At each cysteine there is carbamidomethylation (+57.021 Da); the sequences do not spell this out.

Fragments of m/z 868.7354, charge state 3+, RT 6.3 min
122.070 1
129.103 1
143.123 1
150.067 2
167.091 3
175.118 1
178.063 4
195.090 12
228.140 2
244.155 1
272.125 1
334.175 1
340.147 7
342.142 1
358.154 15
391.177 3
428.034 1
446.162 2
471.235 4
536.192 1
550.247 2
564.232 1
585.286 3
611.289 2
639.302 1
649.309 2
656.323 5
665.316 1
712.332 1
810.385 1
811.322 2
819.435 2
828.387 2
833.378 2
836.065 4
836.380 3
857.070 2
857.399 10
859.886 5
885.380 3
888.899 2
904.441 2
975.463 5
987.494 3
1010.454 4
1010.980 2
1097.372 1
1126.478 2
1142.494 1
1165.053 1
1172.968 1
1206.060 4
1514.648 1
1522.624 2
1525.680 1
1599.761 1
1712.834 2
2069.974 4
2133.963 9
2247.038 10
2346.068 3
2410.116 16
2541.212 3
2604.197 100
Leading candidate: GHYLNATAGT[+79.9663]CEEMIKRAQFAR
Est. probability: 85%
PTMs: phosphorylation on T10
Molecular formula: C107H171N34O36PS2
Calculated monoisotopic mass: 2603.1774 Da
Precursor mass error: +2.7 ppm
Cleavages seen: 7 of 21
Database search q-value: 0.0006
Residues whose order the peaks leave open: G1-H2, T7-A8, G9-A21
Ion assignments: y1 175.118, y14(2+) 888.899, y17(2+) 1010.454, y18 2133.963, y19 2247.038, y20 2410.116, b2 195.090, b3 358.154, b4 471.235, b5 585.286, b6 656.323, b8 828.387, b3-H2O 340.147, b8-H2O 810.385, a2 167.091, parent-H3PO4(3+) 836.065, parent 2604.197

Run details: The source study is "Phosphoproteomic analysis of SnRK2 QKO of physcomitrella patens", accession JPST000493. Conditions of this sample: organism: Physcomitrella patens. Digested with trypsin. Which instrument? TripleTOF 5600.